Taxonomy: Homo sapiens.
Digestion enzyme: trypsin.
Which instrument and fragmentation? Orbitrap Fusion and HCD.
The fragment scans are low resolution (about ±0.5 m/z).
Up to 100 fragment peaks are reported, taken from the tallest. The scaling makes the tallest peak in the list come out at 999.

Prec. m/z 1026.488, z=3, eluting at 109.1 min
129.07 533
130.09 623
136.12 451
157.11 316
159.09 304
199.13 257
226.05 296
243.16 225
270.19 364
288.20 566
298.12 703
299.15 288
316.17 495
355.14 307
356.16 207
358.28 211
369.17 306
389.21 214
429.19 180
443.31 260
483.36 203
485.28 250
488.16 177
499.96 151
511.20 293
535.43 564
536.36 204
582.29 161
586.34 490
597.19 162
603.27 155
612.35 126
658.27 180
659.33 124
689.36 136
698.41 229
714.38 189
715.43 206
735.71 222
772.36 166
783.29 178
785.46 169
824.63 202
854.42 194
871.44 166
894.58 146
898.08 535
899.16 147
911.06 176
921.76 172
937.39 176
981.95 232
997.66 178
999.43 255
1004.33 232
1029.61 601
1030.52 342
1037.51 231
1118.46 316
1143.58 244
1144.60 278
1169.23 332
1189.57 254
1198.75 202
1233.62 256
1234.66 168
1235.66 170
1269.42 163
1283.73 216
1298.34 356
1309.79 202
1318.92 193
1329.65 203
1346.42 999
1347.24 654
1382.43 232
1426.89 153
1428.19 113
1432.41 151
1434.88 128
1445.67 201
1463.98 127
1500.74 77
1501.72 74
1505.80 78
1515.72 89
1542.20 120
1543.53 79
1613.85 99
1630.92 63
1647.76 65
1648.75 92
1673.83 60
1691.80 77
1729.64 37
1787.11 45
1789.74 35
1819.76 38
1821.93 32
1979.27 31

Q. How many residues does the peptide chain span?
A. Residues: 27.

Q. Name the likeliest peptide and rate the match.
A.
#1 EWAPGAEGVFLTGDFNGWNPFSYPYKK	0.99

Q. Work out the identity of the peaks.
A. y1-H2O = 129.07, y1-NH3 = 130.09, imm(Y) = 136.12, imm(W) = 159.09, a2 = 288.20, b2-H2O = 298.12, b2 = 316.17, b3-H2O = 369.17, y4 = 535.43, y4+i = 536.36, b6 = 612.35, b13(2+) = 658.27, y5 = 698.41, y6 = 785.46, y13(2+) = 824.63, y24(3+) = 898.08, y25(3+) = 921.76, y8 = 1029.61, y8+i = 1030.52, y9 = 1143.58, y20(2+) = 1169.23, y21(2+) = 1233.62, y22(2+) = 1269.42, y10 = 1329.65, y24(2+) = 1346.42, y12 = 1500.74, y12+i = 1501.72, y13-NH3 = 1630.92, y13 = 1647.76, b16-H2O = 1673.83, b16 = 1691.80, y15 = 1819.76

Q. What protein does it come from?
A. 1,4-alpha-glucan-branching enzyme (GBE1, Q04446), residues 90 to 116.

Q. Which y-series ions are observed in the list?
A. y4, y5, y6, y8, y9, y10, y12, y13, y15, y20, y21, y22, y24 and y25.

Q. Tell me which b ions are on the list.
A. b2, b6, b13 and b16.